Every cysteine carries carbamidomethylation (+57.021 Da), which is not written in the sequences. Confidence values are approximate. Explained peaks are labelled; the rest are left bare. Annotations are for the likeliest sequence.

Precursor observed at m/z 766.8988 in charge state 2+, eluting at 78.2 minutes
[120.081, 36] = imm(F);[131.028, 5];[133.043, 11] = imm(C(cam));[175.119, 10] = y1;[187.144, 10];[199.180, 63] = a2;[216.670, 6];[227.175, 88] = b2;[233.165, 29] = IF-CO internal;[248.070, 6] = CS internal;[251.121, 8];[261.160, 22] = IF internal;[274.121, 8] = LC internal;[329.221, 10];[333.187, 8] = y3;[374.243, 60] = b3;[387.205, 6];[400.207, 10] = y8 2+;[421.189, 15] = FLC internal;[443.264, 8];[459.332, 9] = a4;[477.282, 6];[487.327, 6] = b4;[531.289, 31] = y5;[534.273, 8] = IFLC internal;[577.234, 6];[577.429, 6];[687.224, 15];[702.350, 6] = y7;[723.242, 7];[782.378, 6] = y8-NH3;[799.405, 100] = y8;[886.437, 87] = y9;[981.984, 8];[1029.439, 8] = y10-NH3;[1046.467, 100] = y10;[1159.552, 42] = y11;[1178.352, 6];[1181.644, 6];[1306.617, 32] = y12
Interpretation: LIFLCSPGNPTGTR - 0.99
Modifications: only the fixed ones
Formula: C67H109N19O20S
Calculated mass: 1531.7817 Da
Error: +0.9 ppm
Matched intensity: 88%
Order not fixed by the main ion series: G8-N9, P10-T11, G12-T13

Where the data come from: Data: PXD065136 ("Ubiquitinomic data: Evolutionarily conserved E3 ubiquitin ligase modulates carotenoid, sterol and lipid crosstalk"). Derived from Phaffia rhodozyma. Sample details: strain: CBS 6938; material: cells; time: 12 h culture; extract: K-ε-GG ubiquitin remnant peptide enrichment. Enzyme: trypsin. MS instrument: Q Exactive HF-X | fragmentation: HCD.